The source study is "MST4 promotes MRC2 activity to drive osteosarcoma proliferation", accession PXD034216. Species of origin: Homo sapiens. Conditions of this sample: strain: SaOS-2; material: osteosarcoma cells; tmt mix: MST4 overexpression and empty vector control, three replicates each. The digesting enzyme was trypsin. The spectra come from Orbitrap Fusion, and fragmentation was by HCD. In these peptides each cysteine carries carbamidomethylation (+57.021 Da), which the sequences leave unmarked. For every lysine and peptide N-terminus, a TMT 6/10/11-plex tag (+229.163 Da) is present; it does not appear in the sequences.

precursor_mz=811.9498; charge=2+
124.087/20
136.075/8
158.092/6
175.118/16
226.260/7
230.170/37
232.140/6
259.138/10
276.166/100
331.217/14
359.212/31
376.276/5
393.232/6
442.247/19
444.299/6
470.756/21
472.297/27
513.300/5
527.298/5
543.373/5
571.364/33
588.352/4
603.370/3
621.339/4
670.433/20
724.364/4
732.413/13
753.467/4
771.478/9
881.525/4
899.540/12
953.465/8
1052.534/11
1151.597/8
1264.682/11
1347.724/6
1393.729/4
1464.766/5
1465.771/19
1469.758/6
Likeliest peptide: ELVVTQLGYDTR
Est. probability: 0.99
Theoretical neutral mass: 1621.8878 Da | Matched intensity: 72% | Cleavages seen: 8 of 11 | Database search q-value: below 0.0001 | Measured neutral mass: 1621.885 Da | Order not fixed by the main ion series: L7-D10
Labelled peaks:
136.075 → Y immonium
158.092 → y1-NH3
175.118 → y1
230.170 → intact tag
259.138 → y2-NH3
276.166 → y2
331.217 → a1
359.212 → b1
444.299 → a2
472.297 → b2
543.373 → a3
571.364 → b3
670.433 → b4
724.364 → y6
753.467 → b5-H2O
771.478 → b5
881.525 → b6-H2O
899.540 → b6
953.465 → y8
1052.534 → y9
1151.597 → y10
1264.682 → y11
1347.724 → b10